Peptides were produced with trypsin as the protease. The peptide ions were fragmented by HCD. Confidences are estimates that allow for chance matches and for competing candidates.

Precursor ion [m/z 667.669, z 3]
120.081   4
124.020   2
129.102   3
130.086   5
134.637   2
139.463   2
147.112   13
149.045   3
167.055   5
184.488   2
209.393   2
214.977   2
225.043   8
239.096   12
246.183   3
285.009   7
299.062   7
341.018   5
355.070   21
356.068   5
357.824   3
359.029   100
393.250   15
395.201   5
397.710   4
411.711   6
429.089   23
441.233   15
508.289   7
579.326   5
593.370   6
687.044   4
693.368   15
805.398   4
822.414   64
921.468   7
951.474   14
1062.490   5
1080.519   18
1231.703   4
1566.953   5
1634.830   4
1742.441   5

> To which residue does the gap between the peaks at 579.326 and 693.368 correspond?
The gap equals 114.042 and corresponds to asparagine (N), which has a residue mass of 114.043.

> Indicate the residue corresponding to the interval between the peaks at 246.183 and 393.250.
The separation is 147.067, consistent with phenylalanine (F) at residue mass 147.068.

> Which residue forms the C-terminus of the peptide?
Lysine, symbol K.

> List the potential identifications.
(+42.01)-KSHIANEVEENDSIFVK
Confidence: 0.99
Alternatives: -

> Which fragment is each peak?
822.414: b7+ | 1080.519: y9+ | 693.368: b6+ | 393.250: y3+ | 951.474: y8+ | 147.112: y1+ | 921.468: b8+ | 508.289: b4+ | 593.370: y5+ | 411.711: b7++ | 579.326: b5+ | 130.086: y1-NH3+ | 395.201: b3+ | 1062.490: y9-H2O+ | 805.398: b7-NH3+ | 120.081: immonium F | 129.102: y1-H2O+ | 246.183: y2+

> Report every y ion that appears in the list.
y1, y2, y3, y5, y8 and y9.

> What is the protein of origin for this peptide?
Fanconi anemia group D2 protein (FANCD2, Q9BXW9), residues 34 to 50.